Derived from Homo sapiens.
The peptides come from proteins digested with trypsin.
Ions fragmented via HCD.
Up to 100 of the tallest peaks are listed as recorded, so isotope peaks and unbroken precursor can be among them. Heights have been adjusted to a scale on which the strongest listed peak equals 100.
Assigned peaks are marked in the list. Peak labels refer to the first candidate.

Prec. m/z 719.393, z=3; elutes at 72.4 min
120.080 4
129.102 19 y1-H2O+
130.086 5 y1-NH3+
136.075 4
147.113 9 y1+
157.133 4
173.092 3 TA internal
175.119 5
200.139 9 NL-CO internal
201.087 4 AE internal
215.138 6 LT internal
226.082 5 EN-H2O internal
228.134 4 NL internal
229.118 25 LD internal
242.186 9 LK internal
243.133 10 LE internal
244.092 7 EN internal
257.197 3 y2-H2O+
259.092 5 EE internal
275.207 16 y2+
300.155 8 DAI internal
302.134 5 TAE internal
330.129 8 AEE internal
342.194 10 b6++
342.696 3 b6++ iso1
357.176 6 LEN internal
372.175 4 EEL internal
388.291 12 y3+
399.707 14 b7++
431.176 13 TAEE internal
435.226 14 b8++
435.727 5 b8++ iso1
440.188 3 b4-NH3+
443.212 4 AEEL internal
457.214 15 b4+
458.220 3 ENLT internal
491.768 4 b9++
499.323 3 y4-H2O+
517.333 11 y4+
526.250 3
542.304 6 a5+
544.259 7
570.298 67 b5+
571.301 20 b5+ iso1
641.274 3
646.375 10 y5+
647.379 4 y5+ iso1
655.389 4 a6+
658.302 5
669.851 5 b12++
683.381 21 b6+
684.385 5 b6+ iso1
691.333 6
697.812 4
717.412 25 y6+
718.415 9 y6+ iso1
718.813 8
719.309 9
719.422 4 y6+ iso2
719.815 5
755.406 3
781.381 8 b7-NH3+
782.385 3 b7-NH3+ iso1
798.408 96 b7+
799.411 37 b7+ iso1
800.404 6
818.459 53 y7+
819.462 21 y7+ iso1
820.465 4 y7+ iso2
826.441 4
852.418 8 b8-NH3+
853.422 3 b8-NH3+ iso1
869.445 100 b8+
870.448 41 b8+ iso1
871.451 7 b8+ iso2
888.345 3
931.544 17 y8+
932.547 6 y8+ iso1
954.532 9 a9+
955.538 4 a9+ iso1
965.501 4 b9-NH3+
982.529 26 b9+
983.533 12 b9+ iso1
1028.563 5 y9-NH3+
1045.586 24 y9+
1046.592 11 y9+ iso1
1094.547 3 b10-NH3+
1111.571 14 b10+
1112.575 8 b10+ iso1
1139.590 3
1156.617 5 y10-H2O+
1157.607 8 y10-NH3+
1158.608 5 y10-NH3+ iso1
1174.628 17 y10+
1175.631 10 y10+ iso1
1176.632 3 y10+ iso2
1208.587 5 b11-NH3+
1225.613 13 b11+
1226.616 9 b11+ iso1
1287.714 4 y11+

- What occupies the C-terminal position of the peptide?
  K, lysine.

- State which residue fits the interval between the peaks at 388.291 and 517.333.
  Gap of 129.042 observed, consistent with residue mass 129.043 for glutamate (E).

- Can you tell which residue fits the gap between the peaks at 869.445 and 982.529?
  They sit 113.084 apart, and that matches leucine or isoleucine (L/I) (residue mass 113.084).

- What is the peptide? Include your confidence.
  * [+43.0058]-ARDAILDALENLTAEELKK	very high, 99%

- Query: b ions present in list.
  b4, b5, b6, b7, b8, b9, b10, b11 and b12.

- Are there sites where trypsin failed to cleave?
  Missed cleavages: 2; C-terminal to R2 and K18.